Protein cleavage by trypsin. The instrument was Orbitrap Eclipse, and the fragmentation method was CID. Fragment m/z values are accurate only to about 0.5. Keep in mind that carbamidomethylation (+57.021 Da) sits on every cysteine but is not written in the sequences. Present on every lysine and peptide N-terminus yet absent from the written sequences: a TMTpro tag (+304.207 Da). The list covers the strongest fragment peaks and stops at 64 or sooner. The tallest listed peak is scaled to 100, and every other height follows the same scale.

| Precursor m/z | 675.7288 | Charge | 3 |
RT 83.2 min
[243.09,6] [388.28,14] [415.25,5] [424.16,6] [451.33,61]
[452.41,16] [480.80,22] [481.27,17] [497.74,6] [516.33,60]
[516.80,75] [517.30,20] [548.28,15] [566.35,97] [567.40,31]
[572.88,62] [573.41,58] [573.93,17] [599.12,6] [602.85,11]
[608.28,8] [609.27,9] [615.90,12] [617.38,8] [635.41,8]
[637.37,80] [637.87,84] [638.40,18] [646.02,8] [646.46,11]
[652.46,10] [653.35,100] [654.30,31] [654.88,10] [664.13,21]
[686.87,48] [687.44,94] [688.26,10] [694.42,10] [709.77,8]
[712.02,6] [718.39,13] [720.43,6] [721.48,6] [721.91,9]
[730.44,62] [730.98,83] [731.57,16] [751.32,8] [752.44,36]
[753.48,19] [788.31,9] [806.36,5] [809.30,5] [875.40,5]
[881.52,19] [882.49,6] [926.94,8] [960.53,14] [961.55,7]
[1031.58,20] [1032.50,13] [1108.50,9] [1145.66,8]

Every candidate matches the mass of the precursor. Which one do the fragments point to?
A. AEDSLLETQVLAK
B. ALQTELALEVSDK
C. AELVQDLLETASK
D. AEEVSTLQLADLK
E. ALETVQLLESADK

(B)
The b and y ions that match come to 2 for A, 10 for B, 4 for C, 2 for D and 4 for E.

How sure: firm, 99%
Labelled peaks:
451.33	y1
452.41	y1 isotope
480.80	b6++
497.74	y6++
516.80	b7++
548.28	y2-H2O
566.35	y2
567.40	y2 isotope
572.88	b8++
617.38	b3
635.41	y3-H2O
637.37	b9++
653.35	y3
654.30	y3 isotope
686.87	b10++
718.39	b4
721.48	b11-H2O++
730.44	b11++
752.44	y4
753.48	y4 isotope
788.31	b12++
881.52	y5
882.49	y5 isotope
960.53	b6
961.55	b6 isotope
1031.58	b7
1032.50	b7 isotope